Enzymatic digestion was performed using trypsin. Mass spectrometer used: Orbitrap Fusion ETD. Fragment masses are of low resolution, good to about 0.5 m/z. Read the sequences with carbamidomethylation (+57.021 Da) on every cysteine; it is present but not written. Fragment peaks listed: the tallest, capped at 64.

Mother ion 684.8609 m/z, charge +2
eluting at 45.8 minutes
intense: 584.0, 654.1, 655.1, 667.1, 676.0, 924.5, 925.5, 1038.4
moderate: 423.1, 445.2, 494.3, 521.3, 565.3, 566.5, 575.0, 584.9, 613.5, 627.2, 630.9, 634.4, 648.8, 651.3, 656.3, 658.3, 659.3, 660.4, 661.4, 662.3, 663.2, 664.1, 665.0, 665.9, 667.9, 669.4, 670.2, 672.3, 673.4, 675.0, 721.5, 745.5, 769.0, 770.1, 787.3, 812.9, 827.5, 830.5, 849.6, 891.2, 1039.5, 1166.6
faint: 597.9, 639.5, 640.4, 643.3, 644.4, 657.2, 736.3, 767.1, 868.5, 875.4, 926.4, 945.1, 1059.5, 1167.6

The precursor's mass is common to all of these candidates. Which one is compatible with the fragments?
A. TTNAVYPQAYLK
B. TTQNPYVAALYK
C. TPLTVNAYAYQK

(B)
Match counts for b and y ions: 6 for A, 13 for B and 2 for C.

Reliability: almost certain
Peaks accounted for: 423.1 y3, 445.2 b4, 494.3 y4, 565.3 y5, 566.5 y5 iso1, 584.0 y10²⁺, 634.4 y11²⁺, 676.0 precursor-H2O²⁺, 787.3 b7-NH3, 827.5 y7, 875.4 b8, 924.5 y8, 925.5 y8 iso1, 1038.4 y9, 1039.5 y9 iso1, 1059.5 b10, 1166.6 y10, 1167.6 y10 iso1